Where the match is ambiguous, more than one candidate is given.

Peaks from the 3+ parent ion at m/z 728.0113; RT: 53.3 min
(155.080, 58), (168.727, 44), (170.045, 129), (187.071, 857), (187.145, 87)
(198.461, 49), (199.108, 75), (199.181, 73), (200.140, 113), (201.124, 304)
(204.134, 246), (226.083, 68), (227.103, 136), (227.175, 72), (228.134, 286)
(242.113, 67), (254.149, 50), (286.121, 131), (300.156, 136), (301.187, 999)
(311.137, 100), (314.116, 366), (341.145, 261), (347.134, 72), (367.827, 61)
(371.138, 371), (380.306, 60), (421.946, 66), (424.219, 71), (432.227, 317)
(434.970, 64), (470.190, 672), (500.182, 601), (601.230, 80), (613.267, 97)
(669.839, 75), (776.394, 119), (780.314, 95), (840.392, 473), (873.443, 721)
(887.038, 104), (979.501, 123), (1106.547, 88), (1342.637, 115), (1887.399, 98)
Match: C(pyrocam)GLGELNIPENEPGSSIMPGK
Posterior probability: 70%
Fragment annotation:
- 155.080: internal PG
- 187.071: internal GE
- 199.108: internal PE-CO
- 200.140: internal LN-CO
- 201.124: internal SI
- 204.134: y(2)
- 227.103: internal PE
- 228.134: internal LN
- 242.113: internal PGS
- 286.121: a(3)
- 300.156: internal LGE
- 301.187: y(3)
- 314.116: b(3)
- 341.145: internal PEN
- 371.138: b(4)
- 432.227: y(4)
- 470.190: internal PENE
- 500.182: b(5)
- 613.267: b(6)
- 776.394: y(8)
- 840.392: b(8)
- 873.443: y(9)
- 1342.637: y(13)

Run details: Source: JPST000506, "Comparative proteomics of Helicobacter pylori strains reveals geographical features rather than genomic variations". Experimental condition: organism: Helicobacter pylori. The digesting enzyme was trypsin.